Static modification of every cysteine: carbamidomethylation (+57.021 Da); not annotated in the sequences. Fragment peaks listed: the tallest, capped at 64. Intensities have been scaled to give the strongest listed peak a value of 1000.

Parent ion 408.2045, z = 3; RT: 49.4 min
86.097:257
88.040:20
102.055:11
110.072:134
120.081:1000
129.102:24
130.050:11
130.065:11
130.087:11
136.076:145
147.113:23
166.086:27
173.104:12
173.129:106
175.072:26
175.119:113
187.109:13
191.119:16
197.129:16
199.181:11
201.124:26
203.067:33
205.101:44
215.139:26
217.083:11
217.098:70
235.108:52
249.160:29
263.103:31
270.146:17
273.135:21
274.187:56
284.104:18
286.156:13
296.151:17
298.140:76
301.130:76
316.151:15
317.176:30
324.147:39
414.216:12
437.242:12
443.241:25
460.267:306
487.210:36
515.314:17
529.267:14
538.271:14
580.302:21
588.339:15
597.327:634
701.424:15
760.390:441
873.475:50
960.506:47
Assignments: 175.119 y1+, 274.187 y2+, 460.267 y3+, 597.327 y4+, 760.390 y5+, 873.475 y6+, 437.242 y6++, 960.506 y7+, 538.271 y8++, 263.103 b2+, 443.241 y3-NH3+, 580.302 y4-NH3+, 529.267 y8-H2O++, 235.108 a2+, 173.129 int. SL-CO, 175.072 int. DS-CO, 201.124 int. SL, 203.067 int. DS, 273.135 int. YH-CO, 286.156 int. WV, 296.151 int. HW-CO, 298.140 int. DSL-H2O, 301.130 int. YH, 316.151 int. DSL, 324.147 int. HW, 414.216 int. LYH, 487.210 int. YHW, 86.097 imm. L/I, 88.040 imm. D, 110.072 imm. H, 120.081 imm. F, 136.076 imm. Y
Rank 1: FDSLYHWVR [0.99]
Modifications: none
Elemental formula: C59H79N15O14
Calculated mass: 1221.5931 Da
Backbone bonds with an ion: 8 of 8
From protein: VWA domain-containing protein (FUT82_10550, A0A0B7GYV4)
Residues whose order the peaks leave open: none

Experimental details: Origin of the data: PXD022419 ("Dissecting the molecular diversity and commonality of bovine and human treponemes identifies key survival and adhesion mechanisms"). Sample details: organism: Treponema phagedenis; material: cell pellet. Proteolysis was carried out with trypsin. Spectra were acquired on Q Exactive.